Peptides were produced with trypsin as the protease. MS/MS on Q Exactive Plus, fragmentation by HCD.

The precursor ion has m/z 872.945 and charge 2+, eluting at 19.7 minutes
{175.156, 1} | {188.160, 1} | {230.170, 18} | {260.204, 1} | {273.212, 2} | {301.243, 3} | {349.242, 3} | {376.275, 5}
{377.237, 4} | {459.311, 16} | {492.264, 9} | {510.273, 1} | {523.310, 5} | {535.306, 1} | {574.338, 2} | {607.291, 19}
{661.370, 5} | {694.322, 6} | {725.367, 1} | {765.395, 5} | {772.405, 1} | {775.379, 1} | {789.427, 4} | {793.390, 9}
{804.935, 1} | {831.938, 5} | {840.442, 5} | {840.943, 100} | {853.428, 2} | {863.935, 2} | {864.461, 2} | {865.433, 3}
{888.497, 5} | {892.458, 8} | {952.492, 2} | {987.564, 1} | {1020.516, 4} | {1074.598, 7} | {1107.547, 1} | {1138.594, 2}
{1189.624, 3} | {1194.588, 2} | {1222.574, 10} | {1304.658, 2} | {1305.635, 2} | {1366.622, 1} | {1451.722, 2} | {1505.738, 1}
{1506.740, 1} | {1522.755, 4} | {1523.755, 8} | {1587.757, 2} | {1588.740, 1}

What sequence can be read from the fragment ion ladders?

Since the precursor at m/z 872.945 has charge 2+, its neutral mass is 1743.875 Da.

y series read C-terminus first; origin at water plus a proton (19.018):
y1 376.275: +357.257 = K(+229.16)
y2 523.310: +147.035 = M(+15.99)
y4 725.367: +202.057 = tentatively D + S, order unknown
y5 853.428: +128.061 = Q
y6 952.492: +99.064 = V
y8 1138.594: +186.102 = tentatively S + V, order unknown
Remaining mass between the last y ion and MH+: 606.29 = unidentified residues

b ions: N-terminus first, starting mass one proton (1.007):
b1 377.237: +376.230 = F with the terminal +229.16
b2 492.264: +115.027 = D
b3 607.291: +115.027 = D
b4 694.322: +87.031 = S
b5 793.390: +99.068 = V
b6 892.458: +99.068 = V
b7 1020.516: +128.058 = Q
b8 1107.547: +87.031 = S
b9 1222.574: +115.027 = D
Gap from the last b ion to MH+ - H2O: 504.30 = tentatively K(+229.16) + M(+15.99), order unknown

The peptide (+229.16)-FDDSVVQSDM(+15.99)K(+229.16) is the match, with a theoretical mass of 1743.875 Da.

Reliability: 0.99
Matched peaks: 230.170: cleaved tag; 349.242: a1; 376.275: y1; 377.237: b1; 459.311: y2-CH4SO; 492.264: b2; 523.310: y2; 574.338: y3-CH4SO; 607.291: b3; 661.370: y4-CH4SO; 694.322: b4; 725.367: y4; 765.395: a5; 775.379: b5-H2O; 789.427: y5-CH4SO; 793.390: b5; 840.943: precursor-CH4SO++; 853.428: y5; 863.935: precursor-H2O++; 864.461: a6; 888.497: y6-CH4SO; 892.458: b6; 952.492: y6; 987.564: y7-CH4SO; 1020.516: b7; 1074.598: y8-CH4SO; 1107.547: b8; 1138.594: y8; 1189.624: y9-CH4SO; 1194.588: a9; 1222.574: b9